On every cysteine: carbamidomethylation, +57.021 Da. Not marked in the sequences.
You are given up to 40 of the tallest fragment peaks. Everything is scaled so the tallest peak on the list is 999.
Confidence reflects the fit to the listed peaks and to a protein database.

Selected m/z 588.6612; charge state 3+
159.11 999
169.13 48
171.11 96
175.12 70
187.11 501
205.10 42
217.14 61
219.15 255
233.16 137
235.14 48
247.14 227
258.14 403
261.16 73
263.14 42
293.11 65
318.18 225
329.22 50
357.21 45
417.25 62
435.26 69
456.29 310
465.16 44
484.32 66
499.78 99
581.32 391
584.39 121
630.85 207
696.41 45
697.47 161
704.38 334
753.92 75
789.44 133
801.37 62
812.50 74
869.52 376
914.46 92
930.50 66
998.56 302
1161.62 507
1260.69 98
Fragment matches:
y1 +R 175.12
y4 +PLA 456.29
y5 +K 584.39
y6 +L 697.47
y7 +D 812.50
y8 +G 869.52
y8^2 435.26
y9 +E 998.56
y9^2 499.78
y10 +Y 1161.62
y10^2 581.32
y11 +V 1260.69
y11^2 630.85
y12^2 +F 704.38
y13^2 +V 753.92
y14^2 +A 789.44
b2 +SV 187.11
b3 +A 258.14
b4 +V 357.21
a2 159.11
a4 329.22
internal VA 171.11
internal VF-CO 219.15
internal VY-CO 235.14
internal VF 247.14
internal VY 263.14
internal YE 293.11
internal AVF 318.18
internal VAVF 417.25
internal YEGD 465.16
Match: SVAVFVYEGDLKPLAR
Confidence: very strong
Also possible: -
Modified residues: none
Precursor mass error: +0.0 ppm
Explained intensity: 90%
Bond coverage: 12 of 15
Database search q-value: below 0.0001
From protein: Probable cytosol aminopeptidase (pepA, O67868)
Species: Aquifex aeolicus

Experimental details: Species: Aquifex aeolicus. Shotgun proteomic profiling of the chemolithoautotrophic hyperthermophile Aquifex aeolicus grown on hydrogen, thiosulfate and CO2, to check which carbon fixation enzymes (reverse TCA cycle, putative Wood-Ljungdahl-like pathway) are produced. These two runs are duplicate total-protein extracts prepared with the S-Trap method; there is no experimental contrast. Sample details: strain: VF5; material: cells; medium: SME mineral medium with thiosulfate under H2/CO2; time: late exponential phase; extract: total protein extract (5% SDS), S-Trap digestion. The protease used was trypsin. Precursors were fragmented using HCD; instrument: Q Exactive.